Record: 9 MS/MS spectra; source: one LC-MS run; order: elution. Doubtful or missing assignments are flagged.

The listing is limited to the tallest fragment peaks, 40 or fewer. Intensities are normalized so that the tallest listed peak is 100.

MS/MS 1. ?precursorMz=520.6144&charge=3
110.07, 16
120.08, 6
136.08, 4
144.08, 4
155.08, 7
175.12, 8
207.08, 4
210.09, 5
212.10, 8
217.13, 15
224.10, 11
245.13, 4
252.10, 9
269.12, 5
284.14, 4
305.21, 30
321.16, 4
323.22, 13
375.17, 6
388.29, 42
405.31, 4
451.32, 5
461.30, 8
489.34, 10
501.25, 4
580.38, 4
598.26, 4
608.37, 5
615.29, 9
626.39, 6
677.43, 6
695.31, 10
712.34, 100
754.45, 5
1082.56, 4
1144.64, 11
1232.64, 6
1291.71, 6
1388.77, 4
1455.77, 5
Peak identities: imm. F = 120.08, imm. Y = 136.08, a2 = 144.08, internal GP = 155.08, y1 = 175.12, internal PN = 212.10, internal PF-28 = 217.13, internal PF = 245.13, b3-17 = 252.10, b3 = 269.12, cleaved tag = 305.21, y2-17 = 321.16, internal PNY = 375.17, y3 = 501.25, internal FK[TMTpro] = 580.38, y4-17 = 598.26, y4 = 615.29, internal PFK[TMTpro] = 677.43, y5-17 = 695.31, y5 = 712.34, y6 = 1144.64, y7 = 1291.71, y8 = 1388.77
Rank 1: NGPFK[TMTpro]PNYYR 99%
Precursor mass error: -0.2 ppm

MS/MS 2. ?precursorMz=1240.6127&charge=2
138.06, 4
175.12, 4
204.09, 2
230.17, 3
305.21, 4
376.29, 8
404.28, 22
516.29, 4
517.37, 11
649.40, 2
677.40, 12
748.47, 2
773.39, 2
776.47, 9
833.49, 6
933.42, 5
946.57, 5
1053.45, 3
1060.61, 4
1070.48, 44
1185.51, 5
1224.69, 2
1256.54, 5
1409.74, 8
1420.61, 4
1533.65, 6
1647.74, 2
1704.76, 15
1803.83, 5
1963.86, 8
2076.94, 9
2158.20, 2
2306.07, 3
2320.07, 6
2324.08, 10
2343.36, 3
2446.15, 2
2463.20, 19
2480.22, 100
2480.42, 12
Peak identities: y1 = 175.12, cleaved tag = 305.21, a1 = 376.29, b1 = 404.28, y4 = 516.29, b2 = 517.37, a3 = 649.40, b3 = 677.40, a4 = 748.47, y6 = 773.39, b4 = 776.47, b5 = 833.49, y7 = 933.42, b6 = 946.57, y8-17 = 1053.45, b7 = 1060.61, y8 = 1070.48, y9 = 1185.51, y10 = 1256.54, b10 = 1409.74, y12 = 1533.65
Rank 1: [TMTpro]-VIC[Carbamidomethyl]VGLNYADHC[Carbamidomethyl]QEQNVR at M+1 99%
Protein: Oxaloacetate tautomerase Fahd2a, mitochondrial (Fahd2a, B2RYW9)
Taxon: Rattus norvegicus

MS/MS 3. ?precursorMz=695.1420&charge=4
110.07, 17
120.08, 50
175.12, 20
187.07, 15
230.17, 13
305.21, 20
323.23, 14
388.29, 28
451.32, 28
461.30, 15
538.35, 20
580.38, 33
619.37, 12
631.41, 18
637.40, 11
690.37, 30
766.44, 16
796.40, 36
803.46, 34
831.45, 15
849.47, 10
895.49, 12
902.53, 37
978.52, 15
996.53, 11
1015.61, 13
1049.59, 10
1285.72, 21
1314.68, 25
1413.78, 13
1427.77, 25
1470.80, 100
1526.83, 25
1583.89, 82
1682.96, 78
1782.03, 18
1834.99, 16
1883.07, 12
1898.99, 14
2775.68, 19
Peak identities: imm. F = 120.08, y1 = 175.12, internal GE = 187.07, cleaved tag = 305.21, b2 = 580.38, internal K[TMTpro]GE = 619.37, b3 = 637.40, b4 = 766.44, y6 = 796.40, b5 = 895.49, b6-18 = 978.52, b6 = 996.53, y8 = 1285.72, y9 = 1413.78, y10 = 1470.80, y11 = 1583.89, y12 = 1682.96, y13 = 1782.03, y14 = 1883.07
Rank 1: FK[TMTpro]GEETVVIGQGK[TMTpro]PYVFDR 99%
Precursor mass error: -0.7 ppm
Protein: Kinesin heavy chain isoform 5C (Kif5c, P56536)
Taxon: Rattus norvegicus

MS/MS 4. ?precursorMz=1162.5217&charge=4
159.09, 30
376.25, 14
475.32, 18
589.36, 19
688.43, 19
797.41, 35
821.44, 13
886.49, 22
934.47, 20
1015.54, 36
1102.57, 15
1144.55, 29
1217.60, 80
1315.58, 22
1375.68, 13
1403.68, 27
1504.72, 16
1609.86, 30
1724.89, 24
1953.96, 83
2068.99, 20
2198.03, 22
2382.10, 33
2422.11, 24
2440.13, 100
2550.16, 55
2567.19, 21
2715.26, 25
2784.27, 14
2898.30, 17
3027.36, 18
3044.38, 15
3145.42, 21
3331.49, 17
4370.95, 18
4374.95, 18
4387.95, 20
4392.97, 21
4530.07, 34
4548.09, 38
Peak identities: imm. W = 159.09, b1 = 376.25, b2 = 475.32, b3 = 589.36, b4 = 688.43, y4 = 797.41, b6-98 = 886.49, y5 = 934.47, b7-98 = 1015.54, b8-98 = 1102.57, b9-98 = 1217.60, b9 = 1315.58, b10-98 = 1403.68, b11-98 = 1504.72, y8 = 1609.86, y9 = 1724.89, y12 = 1953.96, y13 = 2068.99, y14 = 2198.03, y17-18 = 2422.11, y17 = 2440.13, y18-18 = 2550.16, y19 = 2715.26, y20-18 = 2784.27, y21-18 = 2898.30, y22-18 = 3027.36
Rank 1: [TMTpro]-AVNVS[Phospho]EESDWTENSFQGGQEDGGDDK[TMTpro]ENHGEC[Carbamidomethyl]K[TMTpro] 95%
Precursor mass error: -0.5 ppm
Protein: Protein phosphatase 1E (Ppm1e, Q80Z30)
Taxon: Rattus norvegicus

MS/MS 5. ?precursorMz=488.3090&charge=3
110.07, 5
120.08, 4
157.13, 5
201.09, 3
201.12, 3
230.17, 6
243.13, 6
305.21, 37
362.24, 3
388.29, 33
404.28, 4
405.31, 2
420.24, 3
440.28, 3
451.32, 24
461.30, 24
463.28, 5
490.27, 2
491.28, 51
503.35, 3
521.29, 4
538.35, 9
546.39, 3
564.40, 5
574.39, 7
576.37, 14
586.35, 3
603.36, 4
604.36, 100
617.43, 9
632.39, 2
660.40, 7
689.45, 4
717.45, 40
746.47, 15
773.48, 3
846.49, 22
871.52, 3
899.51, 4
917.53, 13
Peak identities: none made
Rank 1: unassigned

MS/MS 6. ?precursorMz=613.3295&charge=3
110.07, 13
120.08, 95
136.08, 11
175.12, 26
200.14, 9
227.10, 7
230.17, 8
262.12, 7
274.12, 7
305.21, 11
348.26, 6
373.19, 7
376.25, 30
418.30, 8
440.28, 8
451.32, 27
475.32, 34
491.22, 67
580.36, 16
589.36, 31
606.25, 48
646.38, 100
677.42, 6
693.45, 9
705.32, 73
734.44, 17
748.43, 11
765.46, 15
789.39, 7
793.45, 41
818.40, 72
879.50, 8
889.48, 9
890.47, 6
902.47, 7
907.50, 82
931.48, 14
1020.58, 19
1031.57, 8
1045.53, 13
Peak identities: imm. F = 120.08, y1 = 175.12, internal FN = 262.12, cleaved tag = 305.21, a1 = 348.26, b1 = 376.25, b2 = 475.32, y5 = 491.22, b3 = 589.36, y6 = 606.25, b4 = 646.38, y7 = 705.32, a5 = 765.46, b5 = 793.45, y8 = 818.40, a6 = 879.50, b6-18 = 889.48, b6-17 = 890.47, b6 = 907.50, y9 = 931.48, b7 = 1020.58, y10 = 1045.53
Rank 1: [TMTpro]-AVNGFNILVDGGSDR 99%
Precursor mass error: +0.7 ppm

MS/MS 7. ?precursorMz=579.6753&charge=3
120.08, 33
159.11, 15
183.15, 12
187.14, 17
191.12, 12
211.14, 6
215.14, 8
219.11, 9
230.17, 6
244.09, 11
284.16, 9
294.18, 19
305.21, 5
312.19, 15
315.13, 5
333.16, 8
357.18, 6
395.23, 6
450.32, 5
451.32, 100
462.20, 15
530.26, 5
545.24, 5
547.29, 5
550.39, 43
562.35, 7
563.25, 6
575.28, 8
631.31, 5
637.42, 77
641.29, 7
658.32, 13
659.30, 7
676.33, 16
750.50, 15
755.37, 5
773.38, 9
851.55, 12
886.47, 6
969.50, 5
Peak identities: imm. F = 120.08, internal PI-28 = 183.15, internal IT-28 = 187.14, a2 = 191.12, internal PI = 211.14, internal IT = 215.14, b2 = 219.11, internal NE = 244.09, internal ITP-18 = 294.18, cleaved tag = 305.21, internal ITP = 312.19, internal ANE = 315.13, b3 = 333.16, internal NEI = 357.18, y1 = 451.32, b4 = 462.20, a5 = 547.29, y2 = 550.39, b5 = 575.28, y3 = 637.42, b6-18 = 658.32, b6-17 = 659.30, b6 = 676.33, y4 = 750.50, b7-18 = 755.37, b7 = 773.38, y5 = 851.55, b8 = 886.47, b9-18 = 969.50
Rank 1: FANEITPITISVK[TMTpro] 99%
Precursor mass error: -0.2 ppm
Protein: Acetyl-CoA acetyltransferase, mitochondrial (Acat1, P17764)
Taxon: Rattus norvegicus

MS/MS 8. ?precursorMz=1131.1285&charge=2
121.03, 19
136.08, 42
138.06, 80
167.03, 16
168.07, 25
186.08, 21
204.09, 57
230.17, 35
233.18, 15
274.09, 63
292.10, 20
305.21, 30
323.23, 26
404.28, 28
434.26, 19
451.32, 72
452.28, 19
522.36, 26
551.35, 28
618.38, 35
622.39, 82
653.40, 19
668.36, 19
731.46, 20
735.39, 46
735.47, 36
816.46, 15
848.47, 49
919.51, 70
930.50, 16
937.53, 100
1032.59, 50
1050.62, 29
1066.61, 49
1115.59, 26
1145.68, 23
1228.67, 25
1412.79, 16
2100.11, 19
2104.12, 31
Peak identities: imm. Y = 136.08, cleaved tag = 305.21, b1 = 434.26, y1 = 451.32, y2 = 522.36, y3 = 653.40, b4 = 735.39, y4 = 816.46, b5 = 848.47, b6 = 919.51, y5 = 930.50, b7 = 1032.59, y7 = 1115.59, b8 = 1145.68, y8 = 1228.67, y10 = 1412.79
Rank 1: [TMTpro]-EATEIAILNANYMAK[TMTpro] at M+1 99%

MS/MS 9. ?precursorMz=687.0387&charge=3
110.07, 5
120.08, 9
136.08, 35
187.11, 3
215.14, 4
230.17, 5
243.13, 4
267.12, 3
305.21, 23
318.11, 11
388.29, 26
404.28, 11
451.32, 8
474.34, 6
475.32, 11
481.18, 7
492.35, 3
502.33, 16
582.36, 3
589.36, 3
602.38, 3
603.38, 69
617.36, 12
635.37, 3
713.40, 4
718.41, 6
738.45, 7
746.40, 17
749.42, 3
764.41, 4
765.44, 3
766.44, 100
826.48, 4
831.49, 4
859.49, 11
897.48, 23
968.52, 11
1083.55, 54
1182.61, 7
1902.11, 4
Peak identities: imm. Y = 136.08, internal LE-28 = 215.14, internal LE = 243.13, cleaved tag = 305.21, internal MAD = 318.11, b1 = 404.28, y1 = 451.32, b2 = 475.32, internal YMAD = 481.18, y2-18 = 502.33, b3 = 603.38, y3-18 = 617.36, y3 = 635.37, a4 = 738.45, y4-18 = 746.40, b4-17 = 749.42, y4 = 764.41, b4 = 766.44, y5-18 = 859.49, b5 = 897.48, b6 = 968.52, b7 = 1083.55, b8 = 1182.61
Rank 1: [TMTpro]-VAQYMADVLEDS[Dehydrated]K[TMTpro] 75% / [TMTpro]-VAQYMADVLED[Dehydrated]SK[TMTpro] 10%
Protein: V-type proton ATPase subunit C 1 (Atp6v1c1, Q5FVI6)
Taxon: Rattus norvegicus

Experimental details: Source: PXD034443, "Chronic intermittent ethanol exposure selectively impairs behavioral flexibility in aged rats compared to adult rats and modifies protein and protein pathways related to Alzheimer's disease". The origin of the sample is Rattus norvegicus. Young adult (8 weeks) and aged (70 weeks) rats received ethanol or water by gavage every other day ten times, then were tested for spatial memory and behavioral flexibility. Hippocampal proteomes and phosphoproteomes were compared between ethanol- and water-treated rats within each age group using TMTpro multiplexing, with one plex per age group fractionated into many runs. Recorded for this sample: material: hippocampus; time: young adult (8 weeks old at start); tmt mix: ethanol gavage and water gavage rats; fraction: 5. Peptides were generated by digestion with trypsin. Mass spectrometer: Q Exactive HF.